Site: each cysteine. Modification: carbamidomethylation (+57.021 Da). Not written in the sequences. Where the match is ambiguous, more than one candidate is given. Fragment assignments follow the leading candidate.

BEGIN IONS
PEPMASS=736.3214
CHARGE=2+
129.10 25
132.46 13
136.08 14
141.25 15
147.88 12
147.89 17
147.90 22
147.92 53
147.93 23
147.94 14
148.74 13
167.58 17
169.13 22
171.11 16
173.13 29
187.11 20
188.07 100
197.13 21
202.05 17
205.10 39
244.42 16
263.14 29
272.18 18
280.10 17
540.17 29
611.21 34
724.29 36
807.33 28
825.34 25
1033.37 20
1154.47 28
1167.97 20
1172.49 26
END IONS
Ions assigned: 205.10 is y1, 724.29 is b7, 611.21 is b6, 540.17 is b5, 1154.47 is b11, 807.33 is b8-H2O, 825.34 is b8
Ranked matches:
* HGDDDAITVDDLW - very high, 99%
Modifications: none
Precursor mass error: +1.3 ppm
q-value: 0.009
Neutral mass: 1470.628 Da
Residues the ladder does not order: H1-D5, V9-D11

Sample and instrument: The sample was taken from Caenorhabditis elegans. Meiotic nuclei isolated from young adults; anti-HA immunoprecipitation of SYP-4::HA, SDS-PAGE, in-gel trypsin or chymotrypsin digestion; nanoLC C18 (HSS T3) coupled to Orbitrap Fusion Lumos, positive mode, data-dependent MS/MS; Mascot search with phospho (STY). The sample: strain: syp-4::ha(ie29); gfp::cosa-1(meIs8); genotype: HA-tagged SYP-4, GFP-tagged COSA-1; material: meiotic nuclei from germline; time: young adult (48 hours after L1); medium: peptone-enriched nematode growth medium with E. coli OP50; treatment: bait: anti-HA antibody (SYP-4::HA); extract: anti-HA immunoprecipitation, in-gel digestion. Digestion enzyme: chymotrypsin.